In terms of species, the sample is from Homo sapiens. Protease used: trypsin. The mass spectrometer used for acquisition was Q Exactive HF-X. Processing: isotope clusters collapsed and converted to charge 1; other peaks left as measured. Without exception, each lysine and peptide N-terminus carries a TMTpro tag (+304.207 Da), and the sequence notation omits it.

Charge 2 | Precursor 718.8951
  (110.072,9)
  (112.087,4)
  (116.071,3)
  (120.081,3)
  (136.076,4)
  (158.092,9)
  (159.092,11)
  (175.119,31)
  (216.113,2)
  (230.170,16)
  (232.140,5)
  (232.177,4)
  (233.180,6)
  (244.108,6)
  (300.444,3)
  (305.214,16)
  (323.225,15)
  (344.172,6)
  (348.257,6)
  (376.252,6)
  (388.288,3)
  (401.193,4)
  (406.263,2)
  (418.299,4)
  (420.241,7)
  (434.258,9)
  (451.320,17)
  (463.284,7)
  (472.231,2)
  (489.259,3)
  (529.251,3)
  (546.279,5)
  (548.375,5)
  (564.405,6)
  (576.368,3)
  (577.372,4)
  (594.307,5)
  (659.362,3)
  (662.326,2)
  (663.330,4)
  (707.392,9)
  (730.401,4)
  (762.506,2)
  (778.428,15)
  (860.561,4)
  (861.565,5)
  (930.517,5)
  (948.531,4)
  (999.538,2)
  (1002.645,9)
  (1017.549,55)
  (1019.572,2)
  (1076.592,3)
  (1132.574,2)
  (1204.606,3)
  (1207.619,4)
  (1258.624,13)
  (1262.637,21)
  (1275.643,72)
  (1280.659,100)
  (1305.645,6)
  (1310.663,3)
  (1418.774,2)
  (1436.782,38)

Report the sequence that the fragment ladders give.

The precursor at m/z 718.8951, charge 2+, has a neutral mass of 1435.776 Da.

y-ion series, C-terminus onward, starting at 19.018 (water plus a proton):
y1 175.119: +156.101 = R
y(n) 489.259: +314.140 = a gap, perhaps Q + W
y(n) 546.279: +57.020 = G
y(n) 659.362: +113.083 = L/I
y(n) 730.401: +71.039 = A
y(n) 930.517: +200.116 = a gap, perhaps L/I + S, or T + V
y(n) 1017.549: +87.032 = S
From: last y ion; to: whole peptide (MH+); difference: 419.23 = D with the terminal +304.21

Take a proton (1.007) as the start and read the b series from the N-terminus:
b1 420.241: +419.234 = D with the terminal +304.21
b3 594.307: +174.066 = a gap, perhaps A + C, or S + S
b4 707.392: +113.085 = L/I
b5 778.428: +71.036 = A
b7 948.531: +170.103 = a gap, perhaps A + V, or G + L/I
b8 1019.572: +71.041 = A
b9 1076.592: +57.020 = G
Whole peptide (MH+, less water) minus the last b ion: 342.18 = a gap, perhaps R + W

Joining the ladders at b 594.307 and y 930.517: 87.03 = S
Joining the ladders at b 1076.592 and y 175.119: 186.08 = W

The matched peptide is DSSLALGAGWR, calculated mass 1435.774 Da. The ladders do not distinguish L from I.

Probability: 99%
Peaks accounted for: immonium R-NH3 (112.09), y1-NH3 (158.09), immonium W (159.09), y1 (175.12), intact tag (305.21), y2-NH3 (344.17), y3-NH3 (401.19), b1 (420.24), y4-NH3 (472.23), y4 (489.26), y5-NH3 (529.25), y5 (546.28), b3 (594.31), y6 (659.36), b4 (707.39), y7 (730.40), b5 (778.43), y9 (930.52), b7 (948.53), y10-H2O (999.54), y10 (1017.55), b8 (1019.57), b9 (1076.59), p (1436.78)